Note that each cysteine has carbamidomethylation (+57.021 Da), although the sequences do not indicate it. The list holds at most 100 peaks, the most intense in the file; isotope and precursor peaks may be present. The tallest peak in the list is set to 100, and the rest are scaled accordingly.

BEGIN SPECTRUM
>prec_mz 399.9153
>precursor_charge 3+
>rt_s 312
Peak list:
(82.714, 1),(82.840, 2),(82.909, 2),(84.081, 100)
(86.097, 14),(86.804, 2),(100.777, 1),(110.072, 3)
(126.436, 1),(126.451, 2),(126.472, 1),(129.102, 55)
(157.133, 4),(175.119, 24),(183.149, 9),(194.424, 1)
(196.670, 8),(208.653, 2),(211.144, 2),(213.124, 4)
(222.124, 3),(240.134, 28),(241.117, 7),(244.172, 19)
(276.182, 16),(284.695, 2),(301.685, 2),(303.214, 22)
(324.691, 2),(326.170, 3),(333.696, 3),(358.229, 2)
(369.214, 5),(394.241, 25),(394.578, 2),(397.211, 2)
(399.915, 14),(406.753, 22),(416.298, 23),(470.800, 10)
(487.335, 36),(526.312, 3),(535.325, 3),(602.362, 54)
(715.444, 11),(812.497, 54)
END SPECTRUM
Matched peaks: 84.08 (imm K-NH3), 86.10 (imm L/I), 175.12 (y1), 183.15 (int. PL-CO), 208.65 (y3^2+), 211.14 (int. PL), 240.13 (b2-H2O), 241.12 (b2-NH3), 244.17 (y4^2+), 301.69 (y5^2+), 303.21 (y2), 326.17 (int. PLD), 358.23 (y6^2+), 369.21 (b3-NH3), 394.24 (prec-NH3^3+), 394.58 (prec-NH3^3+ isotope), 397.21 (int. PLDA), 399.92 (prec^3+), 406.75 (y7^2+), 416.30 (y3), 470.80 (y8^2+), 487.34 (y4), 526.31 (y9-H2O^2+), 535.33 (y9^2+), 602.36 (y5), 715.44 (y6), 812.50 (y7)
Proposed peptide: KEKPLDALKR
Conf.: high
Next best: none close
Mods: none
Intensity explained: 81%
Protein: Dehydrogenase FUB6 (SMACR_05844, A0A8S8ZIN7)
Species: Sordaria macrospora
Residues whose order the peaks leave open: none

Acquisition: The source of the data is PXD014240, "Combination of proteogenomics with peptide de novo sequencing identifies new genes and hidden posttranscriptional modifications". Source species: Sordaria macrospora. The sample: strain: R19027 (wild type); genotype: wild type; genome: PRJNA391581; material: mycelium; time: 7 days; medium: BMM liquid medium; method: trypsin digestion, pH 8. Proteolysis: trypsin.